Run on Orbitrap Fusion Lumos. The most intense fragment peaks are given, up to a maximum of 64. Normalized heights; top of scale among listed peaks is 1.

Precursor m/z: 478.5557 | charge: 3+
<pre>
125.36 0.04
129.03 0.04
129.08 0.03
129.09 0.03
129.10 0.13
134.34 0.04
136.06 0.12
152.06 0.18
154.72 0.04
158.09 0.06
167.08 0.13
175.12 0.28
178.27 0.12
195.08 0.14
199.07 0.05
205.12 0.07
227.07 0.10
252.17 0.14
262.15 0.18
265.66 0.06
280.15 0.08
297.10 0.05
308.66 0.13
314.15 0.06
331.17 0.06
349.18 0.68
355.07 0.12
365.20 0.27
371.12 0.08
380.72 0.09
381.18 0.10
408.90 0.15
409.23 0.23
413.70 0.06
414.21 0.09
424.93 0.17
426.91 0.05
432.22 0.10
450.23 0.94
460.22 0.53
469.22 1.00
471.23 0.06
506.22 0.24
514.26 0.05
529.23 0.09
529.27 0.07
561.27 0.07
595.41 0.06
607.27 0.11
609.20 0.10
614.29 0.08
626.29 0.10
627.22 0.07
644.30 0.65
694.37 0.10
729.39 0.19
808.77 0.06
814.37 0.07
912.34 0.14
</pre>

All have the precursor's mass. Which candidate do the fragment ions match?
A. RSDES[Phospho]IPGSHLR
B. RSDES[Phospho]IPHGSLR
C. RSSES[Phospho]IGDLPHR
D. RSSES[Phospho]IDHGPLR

Option C. The b and y ions that match come to 1 for A, 1 for B, 8 for C and 5 for D.

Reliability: probable
Close rivals: RS[Phospho]SESIGDLPHR, unlikely; RSS[Phospho]ESIGDLPHR, unlikely
Fragment annotation, assuming the first:
- y1-NH3, 158.09
- y1, 175.12
- y3++, 205.12
- b3-NH3, 314.15
- b3, 331.17
- y3, 409.23
- a4, 432.22
- b4, 460.22
- b5-H3PO4, 529.23
- b5-H2O, 609.20
- b5, 627.22
- y6, 694.37
- b8-H3PO4, 814.37
- b8, 912.34